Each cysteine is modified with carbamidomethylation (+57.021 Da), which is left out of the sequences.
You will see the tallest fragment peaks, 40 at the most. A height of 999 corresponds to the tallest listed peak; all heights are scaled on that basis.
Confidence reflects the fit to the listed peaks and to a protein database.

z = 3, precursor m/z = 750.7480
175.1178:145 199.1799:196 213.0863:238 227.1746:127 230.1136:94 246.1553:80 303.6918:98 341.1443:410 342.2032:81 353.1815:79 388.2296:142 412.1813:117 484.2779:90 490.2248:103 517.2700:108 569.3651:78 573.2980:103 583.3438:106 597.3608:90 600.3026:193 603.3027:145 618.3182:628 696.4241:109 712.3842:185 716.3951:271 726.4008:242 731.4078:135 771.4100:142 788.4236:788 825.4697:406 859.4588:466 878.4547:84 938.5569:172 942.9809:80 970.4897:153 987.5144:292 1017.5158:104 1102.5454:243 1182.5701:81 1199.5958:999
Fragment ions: 175.1178 [y1]; 388.2296 [y3]; 517.2700 [y4]; 618.3182 [y5]; 731.4078 [y6]; 788.4236 [y7]; 859.4588 [y8]; 987.5144 [y9]; 1102.5454 [y10]; 1199.5958 [y11]; 600.3026 [y11++]; 227.1746 [b2]; 484.2779 [b5]; 597.3608 [b6]; 726.4008 [b7]; 825.4697 [b8]; 938.5569 [b9]; 970.4897 [y9-NH3]; 1182.5701 [y11-NH3]; 199.1799 [a2]; 569.3651 [a6]; 213.0863 [internal PD]; 341.1443 [internal PDQ]; 342.2032 [internal LEV]; 412.1813 [internal PDQA]
Best candidate: LLEAGLEVLIPDQAGITEVNR
Conf.: 99%
Competing matches: -
PTMs: none | Theoretical neutral mass: 2249.2267 Da | Cleavages seen: 16 of 20 | Protein's organism: Streptococcus mutans | Residues whose order the peaks leave open: E3-G5, V19-N20

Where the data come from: Species of origin: Streptococcus mutans serotype C. Recorded for this sample: material: cytoplasmic membrane; medium: Terleckyj defined medium; genotype: wild type. Digest: trypsin. What were the spectra measured on? Q Exactive HF.